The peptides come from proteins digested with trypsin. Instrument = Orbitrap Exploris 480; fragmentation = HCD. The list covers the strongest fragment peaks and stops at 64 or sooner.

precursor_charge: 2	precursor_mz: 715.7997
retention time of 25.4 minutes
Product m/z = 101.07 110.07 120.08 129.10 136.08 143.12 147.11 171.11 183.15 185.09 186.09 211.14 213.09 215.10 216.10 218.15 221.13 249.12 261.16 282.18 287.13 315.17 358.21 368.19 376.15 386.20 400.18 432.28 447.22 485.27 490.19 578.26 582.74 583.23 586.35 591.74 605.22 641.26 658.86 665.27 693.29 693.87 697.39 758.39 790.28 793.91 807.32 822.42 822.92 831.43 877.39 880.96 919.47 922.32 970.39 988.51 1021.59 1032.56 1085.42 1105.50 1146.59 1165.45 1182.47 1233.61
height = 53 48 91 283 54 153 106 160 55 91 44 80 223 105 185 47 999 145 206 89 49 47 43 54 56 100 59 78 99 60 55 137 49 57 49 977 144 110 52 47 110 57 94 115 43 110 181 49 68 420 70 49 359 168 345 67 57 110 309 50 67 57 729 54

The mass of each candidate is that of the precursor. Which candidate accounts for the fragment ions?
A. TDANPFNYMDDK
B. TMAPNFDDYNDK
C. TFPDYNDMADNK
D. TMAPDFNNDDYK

TFPDYNDMADNK (C). Counting the matched b and y ions gives 2 for A, 2 for B, 12 for C and 2 for D.

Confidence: very strong, 99%
Assigned peaks: 147.11 -> y1, 261.16 -> y2, 447.22 -> y4, 578.26 -> y5, 693.29 -> y6, 807.32 -> y7, 970.39 -> y8, 1085.42 -> y9, 1182.47 -> y10, 591.74 -> y10^2, 665.27 -> y11^2, 249.12 -> b2, 129.10 -> y1-18, 1165.45 -> y10-17, 582.74 -> y10-18^2, 583.23 -> y10-17^2, 221.13 -> a2, 185.09 -> int(PD-28), 213.09 -> int(PD), 376.15 -> int(PDY), 490.19 -> int(PDYN), 605.22 -> int(PDYND), 120.08 -> imm(F), 136.08 -> imm(Y)
Probably mixed in: VDANLSDDAVTIAK, 2+, precursor 716.37. Ions: 215.10 -> b2, 218.15 -> y2, 400.18 -> b4, 432.28 -> y4, 919.47 -> y9, 1032.56 -> y10, 1146.59 -> y11